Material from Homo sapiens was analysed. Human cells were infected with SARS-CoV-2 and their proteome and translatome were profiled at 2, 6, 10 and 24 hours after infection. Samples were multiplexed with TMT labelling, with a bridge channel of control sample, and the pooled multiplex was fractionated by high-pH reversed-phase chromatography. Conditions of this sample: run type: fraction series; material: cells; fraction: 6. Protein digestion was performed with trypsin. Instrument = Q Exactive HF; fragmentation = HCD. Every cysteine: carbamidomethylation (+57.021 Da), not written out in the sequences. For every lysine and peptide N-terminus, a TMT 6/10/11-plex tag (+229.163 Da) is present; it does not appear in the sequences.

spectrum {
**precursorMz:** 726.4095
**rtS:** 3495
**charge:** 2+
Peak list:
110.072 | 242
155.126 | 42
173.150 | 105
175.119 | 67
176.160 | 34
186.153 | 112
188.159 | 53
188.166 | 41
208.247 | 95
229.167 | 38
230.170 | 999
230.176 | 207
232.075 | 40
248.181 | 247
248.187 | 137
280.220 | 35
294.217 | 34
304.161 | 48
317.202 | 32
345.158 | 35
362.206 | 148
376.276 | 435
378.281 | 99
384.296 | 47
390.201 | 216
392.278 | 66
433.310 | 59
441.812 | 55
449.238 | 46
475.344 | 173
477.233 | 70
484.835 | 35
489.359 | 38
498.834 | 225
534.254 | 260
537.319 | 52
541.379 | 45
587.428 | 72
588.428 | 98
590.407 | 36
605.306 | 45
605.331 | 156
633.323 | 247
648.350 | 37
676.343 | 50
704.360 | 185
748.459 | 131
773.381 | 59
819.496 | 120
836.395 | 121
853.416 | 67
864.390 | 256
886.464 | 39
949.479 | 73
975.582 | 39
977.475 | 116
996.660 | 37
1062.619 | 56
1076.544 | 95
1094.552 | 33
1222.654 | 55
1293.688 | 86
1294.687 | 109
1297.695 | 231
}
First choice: CSGVACLVK
Reliability: almost certain
Alternatives: none close
Modifications: only the fixed ones
Chemical formula: C56[13C]8H112N14[15N]2O17S2
Share of listed intensity explained: 55%
Backbone bonds with an ion: 8 of 8
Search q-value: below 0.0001
Protein match: Actin nucleation-promoting factor WASL (WASL, O00401)
Position in protein: 61-69
Protein's organism: Homo sapiens
Precursor neutral mass: 1450.804 Da
Order not shown by the fragments: none
Peak labels:
mz,ion
376.28,y1+
475.34,y2+
588.43,y3+
748.46,y4+
819.50,y5+
975.58,y7+
1062.62,y8+
390.20,b1+
477.23,b2+
534.25,b3+
633.32,b4+
704.36,b5+
864.39,b6+
977.48,b7+
1076.54,b8+
362.21,a1+
449.24,a2+
605.33,a4+
836.40,a6+
949.48,a7+
345.16,int. ACL
230.17,tag ion